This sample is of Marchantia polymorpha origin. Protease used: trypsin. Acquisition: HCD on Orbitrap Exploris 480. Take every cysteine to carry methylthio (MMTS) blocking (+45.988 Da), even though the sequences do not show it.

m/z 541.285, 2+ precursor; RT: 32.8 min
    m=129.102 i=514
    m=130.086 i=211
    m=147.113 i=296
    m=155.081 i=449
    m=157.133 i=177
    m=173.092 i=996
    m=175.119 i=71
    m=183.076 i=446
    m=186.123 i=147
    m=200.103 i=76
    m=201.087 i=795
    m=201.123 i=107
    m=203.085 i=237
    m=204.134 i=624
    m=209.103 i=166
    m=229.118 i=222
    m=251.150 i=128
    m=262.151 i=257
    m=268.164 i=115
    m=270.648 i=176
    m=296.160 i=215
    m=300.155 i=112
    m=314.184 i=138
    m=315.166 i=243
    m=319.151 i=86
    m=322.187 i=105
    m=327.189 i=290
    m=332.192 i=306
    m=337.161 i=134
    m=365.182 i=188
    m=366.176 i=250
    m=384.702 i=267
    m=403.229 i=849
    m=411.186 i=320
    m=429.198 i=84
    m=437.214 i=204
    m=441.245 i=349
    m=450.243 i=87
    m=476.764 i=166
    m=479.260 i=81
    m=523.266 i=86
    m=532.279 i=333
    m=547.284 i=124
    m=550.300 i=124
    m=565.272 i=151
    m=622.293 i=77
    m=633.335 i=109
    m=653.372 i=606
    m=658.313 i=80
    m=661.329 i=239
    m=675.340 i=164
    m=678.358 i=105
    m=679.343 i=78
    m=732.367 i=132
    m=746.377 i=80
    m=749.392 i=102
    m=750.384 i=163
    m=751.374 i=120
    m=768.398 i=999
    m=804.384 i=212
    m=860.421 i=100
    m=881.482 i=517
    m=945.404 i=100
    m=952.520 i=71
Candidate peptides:
1) EALDLHAQGK (firm)
PTMs: none; Molecular formula: C46H76N14O16; Matched intensity: 81%; Protein: Uncharacterized protein (AXG93_4360s1130, A0A176W1C0); Measured neutral mass: 1080.555 Da; Order not fixed by the main ion series: none
Assignments: 129.102 [y1-18]; 130.086 [y1-17]; 147.113 [y1]; 173.092 [a2]; 183.076 [b2-18]; 186.123 [y2-18]; 200.103 [int AQ]; 201.087 [b2]; 201.123 [int LD-28]; 204.134 [y2]; 209.103 [int HA]; 229.118 [int LD]; 251.150 [int LH]; 270.648 [y5^2]; 296.160 [b3-18]; 300.155 [int ALD]; 314.184 [y3-18]; 315.166 [y3-17]; 322.187 [int LHA]; 327.189 [y6^2]; 332.192 [y3]; 337.161 [int HAQ]; 366.176 [int DLH]; 384.702 [y7^2]; 403.229 [y4]; 411.186 [b4-18]; 429.198 [b4]; 437.214 [int DLHA]; 441.245 [y8^2]; 450.243 [int LHAQ]; 476.764 [y9^2]; 479.260 [int LDLH]; 523.266 [y5-17]; 532.279 [precursor-18^2]; 653.372 [y6]; 661.329 [b6-18]; 679.343 [b6]; 732.367 [b7-18]; 750.384 [b7]; 751.374 [y7-17]; 768.398 [y7]; 860.421 [b8-18]; 881.482 [y8]; 952.520 [y9]